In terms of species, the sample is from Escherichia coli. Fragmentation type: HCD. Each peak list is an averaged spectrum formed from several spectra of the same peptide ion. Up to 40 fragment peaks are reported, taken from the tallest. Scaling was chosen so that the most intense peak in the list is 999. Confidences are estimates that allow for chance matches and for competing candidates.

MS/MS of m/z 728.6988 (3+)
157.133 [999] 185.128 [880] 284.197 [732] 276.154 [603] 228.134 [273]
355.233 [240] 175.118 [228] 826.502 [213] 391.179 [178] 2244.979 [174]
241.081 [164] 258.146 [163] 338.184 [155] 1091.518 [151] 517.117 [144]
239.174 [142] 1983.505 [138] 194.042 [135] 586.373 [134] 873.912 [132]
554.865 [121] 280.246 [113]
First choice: ALVAVN[Deamidated]LASEEPYHNALN[Deamidated]EK
Reliability: 0.45
Next best: ALVAVNLASEEPYHN[Deamidated]ALN[Deamidated]EK (0.45)
Identified fragments, taking the likeliest candidate: 157.133 a2, 185.128 b2, 284.197 b3, 276.154 y2, 355.233 b4, 391.179 y3, 258.146 y2-H2O